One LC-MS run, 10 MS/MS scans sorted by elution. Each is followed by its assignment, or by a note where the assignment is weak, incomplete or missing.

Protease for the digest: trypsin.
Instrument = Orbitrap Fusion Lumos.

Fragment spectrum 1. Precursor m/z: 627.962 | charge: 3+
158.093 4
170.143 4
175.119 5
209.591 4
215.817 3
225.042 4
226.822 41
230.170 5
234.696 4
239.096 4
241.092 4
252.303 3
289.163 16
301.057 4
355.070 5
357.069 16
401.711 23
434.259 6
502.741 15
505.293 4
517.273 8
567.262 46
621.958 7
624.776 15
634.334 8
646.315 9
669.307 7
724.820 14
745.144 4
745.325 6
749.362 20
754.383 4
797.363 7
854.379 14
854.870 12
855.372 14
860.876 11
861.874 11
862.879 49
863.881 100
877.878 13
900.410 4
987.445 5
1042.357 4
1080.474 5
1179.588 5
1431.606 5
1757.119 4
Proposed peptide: [+304.2071]-Q[+0.9840]AEDESDREVEGGR, 0.99
Mods: a TMTpro tag on the N-terminus and deamidation on Q1 | Share of listed intensity explained: 41% | Residues the ladder does not order: S6-D7, V10-E11
Peak identities:
567.262 → y10++
401.711 → y7++
749.362 → b4
289.163 → y3
624.776 → y11++
502.741 → y9++
724.820 → y13++
854.379 → b13++
646.315 → y6
517.273 → y5
634.334 → b3
797.363 → b11++
621.958 → precursor-H2O+++
434.259 → b1
987.445 → y9-NH3
1431.606 → y13-NH3
1080.474 → b7
175.119 → y1
505.293 → b2
900.410 → y8-NH3
158.093 → y1-NH3

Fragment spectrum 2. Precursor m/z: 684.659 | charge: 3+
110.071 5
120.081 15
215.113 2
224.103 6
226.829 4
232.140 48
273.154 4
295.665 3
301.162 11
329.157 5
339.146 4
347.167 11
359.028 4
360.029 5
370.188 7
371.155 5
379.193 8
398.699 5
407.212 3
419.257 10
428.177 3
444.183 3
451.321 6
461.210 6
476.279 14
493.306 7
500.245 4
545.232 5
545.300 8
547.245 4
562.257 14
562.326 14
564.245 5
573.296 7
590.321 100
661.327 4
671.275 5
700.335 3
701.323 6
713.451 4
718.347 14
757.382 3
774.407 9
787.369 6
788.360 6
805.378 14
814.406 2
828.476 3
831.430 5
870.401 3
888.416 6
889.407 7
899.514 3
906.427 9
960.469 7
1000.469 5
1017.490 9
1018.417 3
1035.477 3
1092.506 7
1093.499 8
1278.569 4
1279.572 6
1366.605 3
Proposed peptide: [+304.2071]-NGNPSGEGFTSGVTNN[-17.0265]GR, 0.45; [+304.2071]-NGNPSGEGFTSGVTN[-17.0265]NGR, 0.30; none of these, 0.25
The fragments leave the site open.
Peak identities (top candidate):
590.321 → b3
232.140 → y2
120.081 → immonium F
476.279 → b2
562.326 → a3
419.257 → b1
1017.490 → b8
774.407 → b5
573.296 → b3-NH3
1092.506 → y11
960.469 → b7
1279.572 → y13 13C
787.369 → y8
888.416 → y9
371.155 → int(PSGE)
831.430 → b6
1000.469 → b8-NH3
329.157 → y3
1278.569 → y13
1035.477 → y10
757.382 → b5-NH3
700.335 → y7
870.401 → y9-H2O
428.177 → int(PSGEG)
215.113 → y2-NH3
814.406 → b6-NH3

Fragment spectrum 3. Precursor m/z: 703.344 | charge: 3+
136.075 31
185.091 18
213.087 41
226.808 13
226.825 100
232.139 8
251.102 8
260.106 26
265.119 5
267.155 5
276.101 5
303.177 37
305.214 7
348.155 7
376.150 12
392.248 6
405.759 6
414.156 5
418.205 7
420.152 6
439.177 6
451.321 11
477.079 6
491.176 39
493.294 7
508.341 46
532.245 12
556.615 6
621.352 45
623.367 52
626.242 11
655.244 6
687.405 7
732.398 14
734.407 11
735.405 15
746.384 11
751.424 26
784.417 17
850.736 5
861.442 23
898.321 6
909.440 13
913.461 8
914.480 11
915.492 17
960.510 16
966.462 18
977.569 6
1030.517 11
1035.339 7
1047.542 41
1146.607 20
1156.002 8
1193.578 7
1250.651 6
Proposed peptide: [+304.2071]-STQYETQGYTINN[+0.9840]AGR, 0.99
Mods: a TMTpro tag on the N-terminus and deamidation on N13 | Share of listed intensity explained: 24% | Residues the ladder does not order: T6-Q7, T10-I11, G15-R16
Peak identities:
621.352 → b3
303.177 → y3
136.075 → immonium Y
966.462 → y9
784.417 → b4
909.440 → y8
532.245 → y5
746.384 → y7
232.139 → y2
913.461 → b5
493.294 → b2
418.205 → y4
305.214 → whole tag
392.248 → b1

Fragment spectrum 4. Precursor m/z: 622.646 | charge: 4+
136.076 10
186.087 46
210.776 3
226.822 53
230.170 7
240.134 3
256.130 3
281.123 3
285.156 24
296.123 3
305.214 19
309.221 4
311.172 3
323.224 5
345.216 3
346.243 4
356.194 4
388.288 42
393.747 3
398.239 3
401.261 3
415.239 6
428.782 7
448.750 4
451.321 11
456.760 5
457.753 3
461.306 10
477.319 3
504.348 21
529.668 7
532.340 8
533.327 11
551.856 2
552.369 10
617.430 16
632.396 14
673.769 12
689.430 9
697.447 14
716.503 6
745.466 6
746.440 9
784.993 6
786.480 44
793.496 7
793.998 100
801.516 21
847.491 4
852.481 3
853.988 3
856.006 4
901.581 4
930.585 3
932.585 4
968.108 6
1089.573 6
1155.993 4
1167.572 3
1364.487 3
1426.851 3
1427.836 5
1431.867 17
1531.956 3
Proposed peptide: GQVLAK[+304.2071]PGTIK[+304.2071]PHTK[+304.2071], 0.99
Mods: a TMTpro tag on K6, a TMTpro tag on K11 and a TMTpro tag on K15 | Share of listed intensity explained: 56% | Residues the ladder does not order: G1-Q2, G8-K11
Peak identities:
793.998 → y9++
186.087 → b2
786.480 → y4
285.156 → b3
504.348 → int(AK[+304.2071])
801.516 → int(PGTIK[+304.2071])
305.214 → whole tag
617.430 → int(LAK[+304.2071])
697.447 → y11+++
673.769 → y10+++
451.321 → y1
552.369 → y2
689.430 → y3
529.668 → y9+++
784.993 → y9-H2O++
716.503 → int(VLAK[+304.2071])
745.466 → y8++
901.581 → b6
393.747 → y4++
345.216 → y3++
256.130 → int(PGT)
398.239 → b4

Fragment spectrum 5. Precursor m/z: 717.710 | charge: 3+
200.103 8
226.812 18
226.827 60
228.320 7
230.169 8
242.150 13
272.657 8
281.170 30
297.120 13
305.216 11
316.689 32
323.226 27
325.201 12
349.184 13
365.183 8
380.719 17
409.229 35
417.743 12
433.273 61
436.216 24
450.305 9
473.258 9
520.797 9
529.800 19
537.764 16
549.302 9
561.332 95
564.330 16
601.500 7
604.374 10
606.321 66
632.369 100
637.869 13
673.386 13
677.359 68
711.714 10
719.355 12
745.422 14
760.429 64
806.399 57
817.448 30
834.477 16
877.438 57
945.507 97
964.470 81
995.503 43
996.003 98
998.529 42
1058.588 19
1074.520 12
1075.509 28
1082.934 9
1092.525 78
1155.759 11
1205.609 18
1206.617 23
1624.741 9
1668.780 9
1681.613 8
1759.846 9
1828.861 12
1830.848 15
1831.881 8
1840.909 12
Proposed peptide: [+304.2071]-QQAQGQIQSAEAGLSSSR as its M+1 isotope, 0.99
Mods: a TMTpro tag on the N-terminus | Share of listed intensity explained: 59% | From protein: FusA/NodT family protein (Bd0707, Q6MPY1) | Residues the ladder does not order: S16-R18
Peak identities:
632.369 → b3
945.507 → b6
561.332 → b2
964.470 → y10
1092.525 → y11
677.359 → y7
606.321 → y6
760.429 → b4
433.273 → b1
806.399 → y8
877.438 → y9
817.448 → b5
1075.509 → y11-NH3
436.216 → y4
1206.617 → y12 13C
1058.588 → b7
1205.609 → y12
537.764 → y11-H2O++
242.150 → int(QI)
349.184 → y3
1074.520 → y11-H2O
305.216 → whole tag
604.374 → a3
549.302 → y5
200.103 → int(QA)

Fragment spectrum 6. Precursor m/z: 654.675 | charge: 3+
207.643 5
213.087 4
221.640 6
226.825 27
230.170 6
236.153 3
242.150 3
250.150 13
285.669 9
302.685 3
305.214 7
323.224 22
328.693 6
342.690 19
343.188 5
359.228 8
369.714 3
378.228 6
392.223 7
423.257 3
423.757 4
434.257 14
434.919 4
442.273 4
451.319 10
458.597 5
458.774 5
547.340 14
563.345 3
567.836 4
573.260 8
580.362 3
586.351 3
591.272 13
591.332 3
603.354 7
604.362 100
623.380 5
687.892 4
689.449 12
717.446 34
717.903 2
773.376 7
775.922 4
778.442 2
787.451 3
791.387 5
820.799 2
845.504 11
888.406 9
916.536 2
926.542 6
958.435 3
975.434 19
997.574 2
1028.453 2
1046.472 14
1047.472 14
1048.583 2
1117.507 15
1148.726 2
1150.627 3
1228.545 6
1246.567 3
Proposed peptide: [+304.2071]-ELGIQAASD[-18.0106]TVGETER, 0.60; [+304.2071]-ELGIQAAS[-18.0106]DTVGETER, 0.10; [+304.2071]-ELGIQAASDT[-18.0106]VGETER, 0.10; none of these, 0.20
The fragments leave the site open.
Peak identities (top candidate):
604.362 → b3
717.446 → b4
975.434 → y9
1117.507 → y11
1047.472 → y10 13C
547.340 → b2
434.257 → b1
1046.472 → y10
591.272 → y5
689.449 → a4
845.504 → b5
888.406 → y8
573.260 → y5-H2O
305.214 → whole tag
773.376 → y7-H2O
1228.545 → y12-NH3
791.387 → y7
586.351 → b3-H2O
242.150 → int(IQ)
916.536 → b6
1028.453 → y10-H2O

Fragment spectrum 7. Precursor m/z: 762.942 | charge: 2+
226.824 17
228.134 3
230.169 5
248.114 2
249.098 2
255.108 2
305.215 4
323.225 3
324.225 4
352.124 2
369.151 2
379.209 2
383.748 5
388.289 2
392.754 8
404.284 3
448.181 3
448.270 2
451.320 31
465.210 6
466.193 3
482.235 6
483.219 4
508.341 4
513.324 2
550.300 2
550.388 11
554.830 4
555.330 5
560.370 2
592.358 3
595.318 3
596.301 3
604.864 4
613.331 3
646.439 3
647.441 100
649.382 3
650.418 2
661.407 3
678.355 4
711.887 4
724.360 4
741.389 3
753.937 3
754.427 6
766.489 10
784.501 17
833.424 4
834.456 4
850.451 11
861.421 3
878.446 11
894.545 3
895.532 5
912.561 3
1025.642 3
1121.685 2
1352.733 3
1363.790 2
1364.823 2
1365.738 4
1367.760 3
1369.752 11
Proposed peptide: [+304.2071]-APH[+15.9949]DHPVK[+304.2071], 0.25; [+304.2071]-AP[+15.9949]HDHPVK[+304.2071], 0.25; none of these, 0.50
The fragments leave the site open.
Peak identities (top candidate):
647.441 → y3
451.320 → y1
784.501 → y4
878.446 → b5
850.451 → a5
550.388 → y2
766.489 → y4-H2O
392.754 → y4++
754.427 → precursor-NH3++
305.215 → whole tag
741.389 → b4
753.937 → precursor-H2O++

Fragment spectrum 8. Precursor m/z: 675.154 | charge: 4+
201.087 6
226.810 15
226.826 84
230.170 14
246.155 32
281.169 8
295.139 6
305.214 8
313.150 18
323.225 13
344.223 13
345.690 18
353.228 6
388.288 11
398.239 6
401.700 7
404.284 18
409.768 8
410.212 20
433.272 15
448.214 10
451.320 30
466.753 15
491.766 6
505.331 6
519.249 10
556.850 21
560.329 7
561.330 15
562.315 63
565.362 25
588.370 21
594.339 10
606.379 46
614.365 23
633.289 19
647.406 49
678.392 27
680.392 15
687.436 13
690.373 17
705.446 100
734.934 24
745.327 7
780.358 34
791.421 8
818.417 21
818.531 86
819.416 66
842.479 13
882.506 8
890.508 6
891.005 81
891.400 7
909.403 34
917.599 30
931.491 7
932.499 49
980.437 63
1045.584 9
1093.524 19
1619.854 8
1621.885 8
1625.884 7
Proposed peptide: [+304.2071]-VTTVLVPSQLQDK[+304.2071]N[+0.9840]NK[+304.2071], 0.95
Mods: a TMTpro tag on the N-terminus, a TMTpro tag on K13, deamidation on N14 and a TMTpro tag on K16 | Share of listed intensity explained: 43% | Residues the ladder does not order: S8-Q9
Peak identities:
705.446 → b4
818.531 → b5
891.005 → y10++
606.379 → b3
451.320 → y1
917.599 → b6
678.392 → y6++
565.362 → y2
734.934 → y7++
614.365 → y5++
556.850 → y4++
588.370 → b3-H2O
313.150 → int(PSQ)
404.284 → b1
680.392 → y3
687.436 → b4-H2O
842.479 → y9++
594.339 → y10+++
305.214 → whole tag
791.421 → int(QDK[+304.2071]N[+0.9840])
505.331 → b2
295.139 → int(PSQ-H2O)

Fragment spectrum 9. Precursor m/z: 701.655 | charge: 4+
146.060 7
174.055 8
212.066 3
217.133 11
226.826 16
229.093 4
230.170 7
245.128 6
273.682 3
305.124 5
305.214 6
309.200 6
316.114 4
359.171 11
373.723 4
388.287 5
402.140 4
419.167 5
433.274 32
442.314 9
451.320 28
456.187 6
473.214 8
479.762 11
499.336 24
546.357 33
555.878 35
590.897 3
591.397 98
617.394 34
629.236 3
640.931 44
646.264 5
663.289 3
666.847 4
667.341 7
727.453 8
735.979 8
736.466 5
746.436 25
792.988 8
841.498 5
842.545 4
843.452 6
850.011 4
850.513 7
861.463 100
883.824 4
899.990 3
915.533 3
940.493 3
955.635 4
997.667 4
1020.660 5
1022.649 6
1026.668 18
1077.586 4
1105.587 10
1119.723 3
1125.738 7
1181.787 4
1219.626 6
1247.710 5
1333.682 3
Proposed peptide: [+304.2071]-QLAEDPFNNW[+3.9949]VALNK[+304.2071]K[+304.2071], 0.90
Mods: a TMTpro tag on the N-terminus, oxidation to kynurenine on W10, a TMTpro tag on K15 and a TMTpro tag on K16 | Share of listed intensity explained: 77% | Residues the ladder does not order: P6-F7
Peak identities:
861.463 → b5
591.397 → y5++
640.931 → y6++
555.878 → y4++
617.394 → b3
546.357 → b2
433.274 → b1
451.320 → y1
746.436 → b4
499.336 → y3++
217.133 → int(PF-CO)
359.171 → int(PFN)
1105.587 → b7
442.314 → y2++
473.214 → int(PFNN)
792.988 → y8++
727.453 → y7-NH3++
850.513 → y9++ 13C
305.214 → whole tag
843.452 → b5-H2O
1219.626 → b8
245.128 → int(PF)
305.124 → int(NW[+3.9949])
841.498 → y9-NH3++
419.167 → int(NNW[+3.9949])
229.093 → int(NN)
1181.787 → y5
850.011 → y9++
997.667 → y3
1077.586 → a7
316.114 → int(AED)
1333.682 → b9
663.289 → int(PFNNW[+3.9949])

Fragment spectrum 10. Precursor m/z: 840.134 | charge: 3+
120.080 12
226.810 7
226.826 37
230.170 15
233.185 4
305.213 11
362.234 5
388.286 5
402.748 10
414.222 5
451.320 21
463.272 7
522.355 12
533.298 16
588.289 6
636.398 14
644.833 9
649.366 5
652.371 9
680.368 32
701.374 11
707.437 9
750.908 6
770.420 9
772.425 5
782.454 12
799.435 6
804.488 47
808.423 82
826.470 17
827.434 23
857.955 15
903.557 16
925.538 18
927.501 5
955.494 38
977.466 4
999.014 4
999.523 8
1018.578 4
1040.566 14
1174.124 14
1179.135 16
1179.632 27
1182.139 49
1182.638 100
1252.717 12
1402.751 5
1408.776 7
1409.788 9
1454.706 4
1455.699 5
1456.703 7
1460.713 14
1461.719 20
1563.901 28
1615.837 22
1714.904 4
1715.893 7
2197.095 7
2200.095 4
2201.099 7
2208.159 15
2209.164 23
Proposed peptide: [+304.2071]-GGNFFQPTILVDVPANAK[+304.2071] and a sodium ion in place of a proton (+21.982 Da), position not fixed by the fragments, 0.90
Peak identities:
804.488 → y5
955.494 → b6
680.368 → b4
1563.901 → y12
827.434 → b5
1615.837 → b12
451.320 → y1
533.298 → b3
903.557 → y6
636.398 → y3
1040.566 → y7
120.080 → immonium F
522.355 → y2
1252.717 → y9
782.454 → y12++
305.213 → whole tag
402.748 → y5++
707.437 → y4
652.371 → a4
1715.893 → b13 13C
799.435 → a5
927.501 → a6
362.234 → b1
1714.904 → b13